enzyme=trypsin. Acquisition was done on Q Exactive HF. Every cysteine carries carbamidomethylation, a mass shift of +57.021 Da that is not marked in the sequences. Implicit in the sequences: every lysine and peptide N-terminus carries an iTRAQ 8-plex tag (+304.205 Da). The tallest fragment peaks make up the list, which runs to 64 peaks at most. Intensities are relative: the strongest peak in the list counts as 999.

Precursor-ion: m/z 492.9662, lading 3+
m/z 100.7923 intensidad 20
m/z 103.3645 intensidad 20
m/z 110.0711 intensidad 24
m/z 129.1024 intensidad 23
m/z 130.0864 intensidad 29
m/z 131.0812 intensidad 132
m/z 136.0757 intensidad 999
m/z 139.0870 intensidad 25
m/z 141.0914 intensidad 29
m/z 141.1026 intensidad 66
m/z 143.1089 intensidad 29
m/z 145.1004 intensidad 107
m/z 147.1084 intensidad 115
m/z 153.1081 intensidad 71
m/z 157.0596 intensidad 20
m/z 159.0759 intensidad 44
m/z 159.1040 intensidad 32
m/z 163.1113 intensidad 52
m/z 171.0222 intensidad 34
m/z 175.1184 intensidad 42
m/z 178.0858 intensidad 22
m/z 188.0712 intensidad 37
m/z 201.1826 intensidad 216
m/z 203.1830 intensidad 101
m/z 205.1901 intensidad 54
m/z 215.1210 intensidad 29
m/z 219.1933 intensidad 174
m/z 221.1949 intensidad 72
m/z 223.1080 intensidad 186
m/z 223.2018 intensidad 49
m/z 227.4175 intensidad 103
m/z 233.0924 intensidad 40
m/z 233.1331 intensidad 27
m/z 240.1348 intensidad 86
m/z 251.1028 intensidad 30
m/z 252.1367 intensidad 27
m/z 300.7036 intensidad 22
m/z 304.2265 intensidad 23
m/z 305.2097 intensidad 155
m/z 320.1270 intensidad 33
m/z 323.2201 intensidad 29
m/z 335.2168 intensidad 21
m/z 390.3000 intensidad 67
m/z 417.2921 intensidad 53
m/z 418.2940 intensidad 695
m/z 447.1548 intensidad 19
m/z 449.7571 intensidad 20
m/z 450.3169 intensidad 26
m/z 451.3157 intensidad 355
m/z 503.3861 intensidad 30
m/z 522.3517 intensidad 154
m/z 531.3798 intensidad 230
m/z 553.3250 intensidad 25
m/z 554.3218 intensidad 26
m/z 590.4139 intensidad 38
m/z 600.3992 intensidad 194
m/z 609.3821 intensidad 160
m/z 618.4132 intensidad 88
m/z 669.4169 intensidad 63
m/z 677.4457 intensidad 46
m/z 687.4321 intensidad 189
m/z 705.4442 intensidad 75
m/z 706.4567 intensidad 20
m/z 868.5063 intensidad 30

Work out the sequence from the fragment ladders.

The precursor sits at m/z 492.9662 with charge 3+, so the neutral mass is 1475.877 Da.

y series, read from the C-terminus, beginning at water plus a proton (19.018):
y1 451.3157: +432.2979 = K(+304.21)
y2 522.3517: +71.0360 = A
y3 609.3821: +87.0304 = S
What remains between the final y ion and the whole peptide (MH+)? 867.50 = an unassigned stretch

We read the b series from the N-terminus, starting from a proton (1.007):
b1 418.2940: +417.2867 = L/I with the terminal +304.21
b2 531.3798: +113.0858 = L/I
b3 618.4132: +87.0334 = S
b4 705.4442: +87.0310 = S
b5 868.5063: +163.0621 = Y
Interval from the last b ion to the full peptide (MH+ less H2O): 590.37 = an unassigned stretch

For the matched peptide, LLSSYSAK, the calculated mass is 1475.881 Da. The steps do not tell L from I, so the letters chosen there are not shown by the ladders.

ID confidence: 99%
Ions assigned: 131.0812 = int(SA-CO); 136.0757 = Y immonium; 159.0759 = int(SA); 223.1080 = int(SY-CO); 233.0924 = int(SY-H2O); 251.1028 = int(SY); 305.2097 = tag ion; 390.3000 = a1; 418.2940 = b1; 451.3157 = y1; 503.3861 = a2; 522.3517 = y2; 531.3798 = b2; 590.4139 = a3; 600.3992 = b3-H2O; 609.3821 = y3; 618.4132 = b3; 677.4457 = a4; 687.4321 = b4-H2O; 705.4442 = b4; 868.5063 = b5